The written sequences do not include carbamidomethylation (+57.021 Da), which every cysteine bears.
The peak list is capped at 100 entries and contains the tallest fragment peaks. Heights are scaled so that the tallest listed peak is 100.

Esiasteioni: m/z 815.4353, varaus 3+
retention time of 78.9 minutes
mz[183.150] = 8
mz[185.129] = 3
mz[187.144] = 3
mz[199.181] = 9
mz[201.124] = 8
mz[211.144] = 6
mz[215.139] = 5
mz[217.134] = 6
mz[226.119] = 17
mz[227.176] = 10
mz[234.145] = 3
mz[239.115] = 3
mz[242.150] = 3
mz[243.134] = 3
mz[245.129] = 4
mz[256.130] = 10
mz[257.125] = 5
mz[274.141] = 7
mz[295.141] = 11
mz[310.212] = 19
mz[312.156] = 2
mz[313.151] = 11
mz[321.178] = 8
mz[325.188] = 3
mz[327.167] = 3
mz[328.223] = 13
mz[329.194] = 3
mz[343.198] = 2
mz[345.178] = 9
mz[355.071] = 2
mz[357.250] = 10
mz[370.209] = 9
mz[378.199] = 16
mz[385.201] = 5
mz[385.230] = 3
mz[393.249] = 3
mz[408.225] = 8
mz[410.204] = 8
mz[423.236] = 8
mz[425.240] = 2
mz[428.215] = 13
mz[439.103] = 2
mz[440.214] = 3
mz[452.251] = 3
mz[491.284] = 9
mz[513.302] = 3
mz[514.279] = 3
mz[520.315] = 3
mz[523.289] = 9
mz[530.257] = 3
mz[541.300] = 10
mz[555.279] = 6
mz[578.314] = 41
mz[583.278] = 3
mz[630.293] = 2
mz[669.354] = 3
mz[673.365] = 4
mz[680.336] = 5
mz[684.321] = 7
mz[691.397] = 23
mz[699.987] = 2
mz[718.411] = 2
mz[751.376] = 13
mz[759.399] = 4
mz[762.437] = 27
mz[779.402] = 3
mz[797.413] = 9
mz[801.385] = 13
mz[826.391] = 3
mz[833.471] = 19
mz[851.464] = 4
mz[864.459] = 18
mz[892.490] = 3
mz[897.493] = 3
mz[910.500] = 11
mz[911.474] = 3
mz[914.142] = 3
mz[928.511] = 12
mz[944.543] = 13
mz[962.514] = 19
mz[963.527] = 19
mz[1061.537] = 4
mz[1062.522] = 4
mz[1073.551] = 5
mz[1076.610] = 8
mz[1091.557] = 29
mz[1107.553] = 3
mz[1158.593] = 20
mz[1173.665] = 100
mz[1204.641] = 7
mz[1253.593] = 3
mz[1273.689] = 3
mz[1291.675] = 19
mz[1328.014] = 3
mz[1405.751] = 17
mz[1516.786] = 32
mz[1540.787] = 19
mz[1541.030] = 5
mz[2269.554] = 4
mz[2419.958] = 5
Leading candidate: SSVATIQQIPQSIEEAALSLGSSK - 0.99
Modifications: none | Molecular formula: C104H178N28O39 | Explained intensity: 43% | Bonds covered: 15 of 23 | Precursor neutral mass: 2443.284 Da
Matched peaks: 234.145 is y2, 256.130 is b3-H2O, 274.141 is b3, 295.141 is internal-PQS-H2O, 313.151 is internal-PQS, 321.178 is y3, 325.188 is internal-TIQ-H2O, 327.167 is b4-H2O, 343.198 is internal-TIQ, 345.178 is b4, 370.209 is internal-IQQ, 378.199 is y4, 428.215 is b5-H2O, 491.284 is y5, 541.300 is b6-H2O, 555.279 is internal-PQSIE, 578.314 is y6, 669.354 is b7-H2O, 684.321 is internal-PQSIEE, 691.397 is y7, 762.437 is y8, 797.413 is b8-H2O, 833.471 is y9, 910.500 is b9-H2O, 928.511 is b9, 962.514 is y10, 1073.551 is y11-H2O, 1091.557 is y11, 1204.641 is y12, 1291.675 is y13, 1516.786 is y15

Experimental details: Recorded for this sample: organism: Treponema phagedenis; material: cell pellet. Proteins were proteolysed with trypsin. The spectra were recorded on Q Exactive.